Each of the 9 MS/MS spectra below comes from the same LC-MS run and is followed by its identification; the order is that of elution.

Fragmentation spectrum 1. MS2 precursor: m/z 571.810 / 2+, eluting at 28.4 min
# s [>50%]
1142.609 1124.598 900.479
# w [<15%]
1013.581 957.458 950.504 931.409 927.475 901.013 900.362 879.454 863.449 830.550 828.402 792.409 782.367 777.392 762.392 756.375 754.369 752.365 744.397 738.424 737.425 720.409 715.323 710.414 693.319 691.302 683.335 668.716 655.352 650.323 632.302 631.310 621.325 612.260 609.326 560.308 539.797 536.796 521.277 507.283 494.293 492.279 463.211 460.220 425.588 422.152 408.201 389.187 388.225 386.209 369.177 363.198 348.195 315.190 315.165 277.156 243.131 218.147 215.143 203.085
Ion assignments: [(215.143, "a2"), (218.147, "y2"), (243.131, "b2"), (363.198, "y3-H2O"), (494.293, "y4"), (507.283, "y8++"), (609.326, "y5"), (631.310, "b5-H2O"), (632.302, "b5-NH3"), (737.425, "y6"), (744.397, "b6-H2O"), (762.392, "b6"), (900.479, "y7"), (1013.581, "y8")]
Sequence: EIYKDLYAK
Confidence in the match: 0.99
PTMs: none | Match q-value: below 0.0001 | Source protein: Long-chain acyl-CoA synthetase (SAMN05444388_102260, A0A1M5IUP5) | Location: 579-587

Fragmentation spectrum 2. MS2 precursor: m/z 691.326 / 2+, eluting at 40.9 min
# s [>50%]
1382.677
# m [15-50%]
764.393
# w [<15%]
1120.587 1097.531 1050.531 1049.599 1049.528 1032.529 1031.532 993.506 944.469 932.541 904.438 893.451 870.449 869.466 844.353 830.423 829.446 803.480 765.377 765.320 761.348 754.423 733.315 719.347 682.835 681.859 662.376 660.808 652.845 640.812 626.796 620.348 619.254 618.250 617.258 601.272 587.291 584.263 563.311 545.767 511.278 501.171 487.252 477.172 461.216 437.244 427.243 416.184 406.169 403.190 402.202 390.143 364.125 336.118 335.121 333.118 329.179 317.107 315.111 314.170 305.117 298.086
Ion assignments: [(315.111, "b3-H2O"), (333.118, "b3"), (390.143, "b4"), (618.250, "b6"), (620.348, "y5"), (764.393, "y7"), (893.451, "y8"), (1031.532, "y10-H2O"), (1032.529, "y10-H2O M+1"), (1049.528, "y10"), (1120.587, "y11")]
Sequence: C(+57.02)TAGVEGSIM(+15.99)NVK
Confidence in the match: 0.99
PTMs: carbamidomethylation on C1 and oxidation on M10 | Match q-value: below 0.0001 | Source protein: Outer membrane protein beta-barrel domain-containing protein (Fjoh_0417, A5FMW9) | Location: 58-70

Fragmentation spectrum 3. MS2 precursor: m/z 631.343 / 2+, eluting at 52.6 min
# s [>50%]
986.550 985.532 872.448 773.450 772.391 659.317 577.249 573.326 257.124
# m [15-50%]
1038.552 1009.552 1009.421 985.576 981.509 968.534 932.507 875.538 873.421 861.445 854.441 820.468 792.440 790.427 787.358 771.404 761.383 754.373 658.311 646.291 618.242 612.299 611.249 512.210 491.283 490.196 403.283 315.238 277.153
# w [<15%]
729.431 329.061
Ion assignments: [(277.153, "b2"), (491.283, "b4"), (658.311, "y6"), (754.373, "y7-NH3"), (771.404, "y7"), (854.441, "y8-H2O"), (872.448, "y8"), (968.534, "b9-H2O"), (985.532, "y9")]
Sequence: LYLTIGNNPEK
Confidence in the match: 0.90
PTMs: none | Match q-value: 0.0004 | Source protein: Lipoprotein (SAMN05444388_102637, A0A1M5JPG0) | Location: 191-201

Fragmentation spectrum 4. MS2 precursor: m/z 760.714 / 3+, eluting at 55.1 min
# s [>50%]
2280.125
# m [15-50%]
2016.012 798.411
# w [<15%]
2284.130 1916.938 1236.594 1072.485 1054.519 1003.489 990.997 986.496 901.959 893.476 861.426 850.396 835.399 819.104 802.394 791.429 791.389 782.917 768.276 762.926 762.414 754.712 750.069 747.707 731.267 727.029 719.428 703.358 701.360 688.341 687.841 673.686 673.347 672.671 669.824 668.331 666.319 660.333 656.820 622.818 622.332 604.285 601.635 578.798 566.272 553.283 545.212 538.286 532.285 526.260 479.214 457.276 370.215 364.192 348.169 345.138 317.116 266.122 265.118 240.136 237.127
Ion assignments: [(237.127, "a2"), (265.118, "b2"), (364.192, "b3"), (479.214, "b4"), (578.798, "y9++"), (604.285, "b11-H2O++"), (660.333, "b6-H2O"), (672.671, "y17+++"), (687.841, "y11++"), (688.341, "y11++ M+1"), (701.360, "y5"), (727.029, "y18+++"), (754.712, "prec-H2O+++"), (791.429, "b7"), (798.411, "y6"), (1916.938, "y16"), (2016.012, "y17"), (2280.125, "prec")]
Sequence: TYVDKALDMSTEKPYYVTR
Confidence in the match: 0.99
PTMs: none | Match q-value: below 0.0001 | Source protein: DUF2911 domain-containing protein (SAMN05444388_11577, A0A1M5V0K1) | Location: 215-233

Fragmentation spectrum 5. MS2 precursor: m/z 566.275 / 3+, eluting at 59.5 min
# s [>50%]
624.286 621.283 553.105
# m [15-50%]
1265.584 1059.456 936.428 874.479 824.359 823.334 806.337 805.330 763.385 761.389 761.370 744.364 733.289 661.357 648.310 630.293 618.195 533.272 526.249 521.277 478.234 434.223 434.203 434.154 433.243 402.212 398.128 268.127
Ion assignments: [(268.127, "b3-NH3"), (533.272, "b5"), (621.283, "y6"), (624.286, "y12-H2O++"), (630.293, "b6-H2O"), (648.310, "b6"), (744.364, "b7-NH3"), (761.389, "b7"), (805.330, "y8-H2O"), (823.334, "y8"), (874.479, "b8"), (936.428, "y9"), (1265.584, "y12")]
Sequence: NVAFTDILSDGSSENK
Confidence in the match: 0.90
PTMs: none | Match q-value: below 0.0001

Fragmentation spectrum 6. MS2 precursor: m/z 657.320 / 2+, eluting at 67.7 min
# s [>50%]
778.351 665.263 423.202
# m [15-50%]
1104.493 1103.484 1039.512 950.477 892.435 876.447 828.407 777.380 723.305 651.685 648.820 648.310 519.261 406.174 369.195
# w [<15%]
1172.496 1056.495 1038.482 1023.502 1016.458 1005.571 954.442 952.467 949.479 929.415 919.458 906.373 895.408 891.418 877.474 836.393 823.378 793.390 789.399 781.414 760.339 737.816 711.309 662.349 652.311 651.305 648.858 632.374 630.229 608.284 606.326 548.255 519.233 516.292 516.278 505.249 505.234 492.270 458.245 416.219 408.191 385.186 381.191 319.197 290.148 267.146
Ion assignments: [(290.148, "y2"), (406.174, "b3-NH3"), (423.202, "b3"), (505.234, "y5"), (519.261, "b4-NH3"), (648.310, "prec-H2O++"), (665.263, "y6"), (760.339, "y7-H2O"), (778.351, "y7"), (891.418, "y8")]
Sequence: QFFILC(+57.02)SGADR
Confidence in the match: 0.99
PTMs: carbamidomethylation on C6 | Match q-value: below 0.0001
Likely also present: HQDNLDLLFVDGNTATAK [z=3] - y3 319.197, y7 662.349, b6 723.305, y10 1023.502

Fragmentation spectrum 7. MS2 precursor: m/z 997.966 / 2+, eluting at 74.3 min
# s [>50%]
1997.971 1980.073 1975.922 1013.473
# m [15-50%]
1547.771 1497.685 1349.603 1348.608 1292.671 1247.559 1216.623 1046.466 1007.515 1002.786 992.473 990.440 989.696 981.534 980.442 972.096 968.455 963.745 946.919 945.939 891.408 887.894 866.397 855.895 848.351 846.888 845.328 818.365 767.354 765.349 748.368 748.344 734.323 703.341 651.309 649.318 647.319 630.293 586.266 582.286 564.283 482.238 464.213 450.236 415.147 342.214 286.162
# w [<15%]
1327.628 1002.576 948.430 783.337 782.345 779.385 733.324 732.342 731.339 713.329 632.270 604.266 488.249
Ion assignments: [(450.236, "y4"), (464.213, "int(NTFT)"), (482.238, "b5-H2O"), (564.283, "y5"), (630.293, "b6-NH3"), (647.319, "b6"), (651.309, "y6"), (731.339, "b7-NH3"), (748.344, "y13++"), (748.368, "b7"), (765.349, "y7"), (818.365, "b8-NH3"), (846.888, "y15-H2O++"), (855.895, "y15++"), (866.397, "y8"), (891.408, "y16++"), (1013.473, "y9"), (1247.559, "y11"), (1348.608, "y12"), (1349.603, "y12 M+1")]
Sequence: NVANTFTSFFTNSNTSSR
Confidence in the match: 0.99
PTMs: none | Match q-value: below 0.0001 | Source protein: Uncharacterized protein (Fjoh_2051, A5FI91) | Location: 102-119

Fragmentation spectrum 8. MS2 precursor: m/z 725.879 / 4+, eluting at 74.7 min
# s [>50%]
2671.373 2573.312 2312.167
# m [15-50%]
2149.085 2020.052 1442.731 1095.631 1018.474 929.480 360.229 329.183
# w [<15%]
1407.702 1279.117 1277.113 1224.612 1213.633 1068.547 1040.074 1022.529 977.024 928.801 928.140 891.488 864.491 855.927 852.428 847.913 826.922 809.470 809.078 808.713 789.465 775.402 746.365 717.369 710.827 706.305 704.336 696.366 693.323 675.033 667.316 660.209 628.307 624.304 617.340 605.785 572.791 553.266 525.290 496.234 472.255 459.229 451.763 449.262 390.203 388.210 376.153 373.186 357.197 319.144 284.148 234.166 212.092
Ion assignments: [(329.183, "b3"), (360.229, "int(VFL)"), (373.186, "int(TDR)"), (451.763, "y8++"), (459.229, "b4-NH3"), (525.290, "y9++"), (553.266, "int(FLYE)"), (809.078, "y21+++"), (809.470, "y14++"), (1277.113, "b22-NH3++"), (2020.052, "y18"), (2149.085, "y19"), (2312.167, "y20"), (2671.373, "y23")]
Sequence: TQVFLYEADTDRLVEAFKNNNTIAK
Confidence in the match: 0.90
PTMs: none | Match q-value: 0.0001 | Source protein: Aconitase (SAMN05444388_11335, A0A1M5U7Q9) | Location: 126-150

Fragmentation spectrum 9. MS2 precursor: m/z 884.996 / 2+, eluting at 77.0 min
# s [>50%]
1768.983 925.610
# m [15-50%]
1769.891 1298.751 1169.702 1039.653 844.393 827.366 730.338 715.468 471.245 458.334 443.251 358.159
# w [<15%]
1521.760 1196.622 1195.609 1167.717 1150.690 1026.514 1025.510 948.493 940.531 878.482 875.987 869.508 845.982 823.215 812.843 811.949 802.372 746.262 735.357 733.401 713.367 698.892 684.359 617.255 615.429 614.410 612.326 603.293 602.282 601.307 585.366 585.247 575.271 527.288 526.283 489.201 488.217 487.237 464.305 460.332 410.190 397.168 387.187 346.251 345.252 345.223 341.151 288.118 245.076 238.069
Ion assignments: [(245.076, "int(ED)"), (345.252, "y3"), (358.159, "b3"), (443.251, "a4"), (458.334, "y4"), (471.245, "b4"), (487.237, "int(LMQN)"), (488.217, "int(DLMQ)"), (489.201, "int(EDLM)"), (602.282, "b5"), (715.468, "y7"), (730.338, "b6"), (827.366, "b7-NH3"), (844.393, "b7"), (875.987, "prec-H2O++"), (925.610, "y9"), (1039.653, "y10"), (1150.690, "y11-NH3"), (1167.717, "y11"), (1298.751, "y12"), (1768.983, "prec")]
Sequence: IEDLMQNPITGVIVVK
Confidence in the match: 0.99
PTMs: none | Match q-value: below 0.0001

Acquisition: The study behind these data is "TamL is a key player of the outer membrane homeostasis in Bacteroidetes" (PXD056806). The biological source of the sample is Flavobacterium johnsoniae. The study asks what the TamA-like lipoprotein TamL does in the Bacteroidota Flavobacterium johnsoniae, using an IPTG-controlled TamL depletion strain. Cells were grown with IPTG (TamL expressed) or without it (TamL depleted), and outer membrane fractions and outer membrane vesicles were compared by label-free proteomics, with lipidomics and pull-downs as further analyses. Outer membrane or OMV proteins digested by FASP with trypsin; nanoLC (C18 Aurora 25 cm, 60 min gradient) on timsTOF Pro with DDA-PASEF. Digestion enzyme: trypsin. Mass spectrometer used: timsTOF Pro.